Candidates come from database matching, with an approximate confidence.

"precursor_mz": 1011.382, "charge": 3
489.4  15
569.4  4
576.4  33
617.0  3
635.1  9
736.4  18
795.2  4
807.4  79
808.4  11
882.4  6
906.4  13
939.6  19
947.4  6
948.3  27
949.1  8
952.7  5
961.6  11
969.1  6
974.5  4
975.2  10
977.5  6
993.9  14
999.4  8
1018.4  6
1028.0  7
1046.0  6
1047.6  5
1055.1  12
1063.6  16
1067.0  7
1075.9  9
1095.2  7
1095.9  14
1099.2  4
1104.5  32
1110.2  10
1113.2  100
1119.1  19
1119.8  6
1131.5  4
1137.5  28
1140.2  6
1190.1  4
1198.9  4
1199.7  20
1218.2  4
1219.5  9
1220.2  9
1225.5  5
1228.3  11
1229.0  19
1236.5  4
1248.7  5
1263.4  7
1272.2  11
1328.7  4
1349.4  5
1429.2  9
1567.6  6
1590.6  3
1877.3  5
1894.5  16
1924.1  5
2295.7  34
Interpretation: QC(cam)SC(cam)VC(cam)SGGNN(deam)GGGGNN(deam)NVC(cam)AVAC(cam)SPGC(cam)R
Assignment confidence: unlikely
Lower-ranked matches: QC(cam)SC(cam)VC(cam)SGGNN(deam)GGGGNNN(deam)VC(cam)AVAC(cam)SPGC(cam)R - unlikely; QC(cam)SC(cam)VC(cam)SGGNN(deam)GGGGN(deam)NNVC(cam)AVAC(cam)SPGC(cam)R - unlikely; QC(cam)SC(cam)VC(cam)SGGNNGGGGN(deam)N(deam)NVC(cam)AVAC(cam)SPGC(cam)R - unlikely
Same sequence; the site is what is uncertain.
Observed mass: 3031.124 Da
Explained peaks (top candidate):
489.4  15 = y4 or y9++
569.4  4 = y10++
576.4  33 = y5
617.0  3 = none
635.1  9 = b5
736.4  18 = y6
795.2  4 = b6
807.4  79 = y7
808.4  11 = y7 isotope
882.4  6 = b7
906.4  13 = y8
939.6  19 = b8 or b19-H2O++
947.4  6 = none
948.3  27 = b19++
949.1  8 = none
952.7  5 = none
961.6  11 = none
969.1  6 = none
974.5  4 = none
975.2  10 = none
977.5  6 = y9
993.9  14 = none
999.4  8 = none
1018.4  6 = none
1028.0  7 = none
1046.0  6 = none
1047.6  5 = y21++
1055.1  12 = b21-H2O++
1063.6  16 = none
1067.0  7 = y22-H2O++
1075.9  9 = y22++
1095.2  7 = none
1095.9  14 = none
1099.2  4 = none
1104.5  32 = b22-H2O++
1110.2  10 = b10
1113.2  100 = b22++
1119.1  19 = none
1119.8  6 = y23++
1131.5  4 = none
1137.5  28 = y10
1140.2  6 = b23-H2O++
1190.1  4 = none
1198.9  4 = none
1199.7  20 = y24++
1218.2  4 = none
1219.5  9 = y11-NH3
1220.2  9 = b24-H2O++
1225.5  5 = b11
1228.3  11 = none
1229.0  19 = b24++
1236.5  4 = y11
1248.7  5 = none
1263.4  7 = none
1272.2  11 = none
1328.7  4 = none
1349.4  5 = none
1429.2  9 = none
1567.6  6 = b16
1590.6  3 = none
1877.3  5 = none
1894.5  16 = none
1924.1  5 = none
2295.7  34 = none

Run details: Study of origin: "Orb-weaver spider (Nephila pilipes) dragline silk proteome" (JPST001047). This one is from Nephila pilipes. Cleaved with trypsin. The instrument was LTQ Orbitrap. MS2 resolution: low (0.5 m/z tolerance).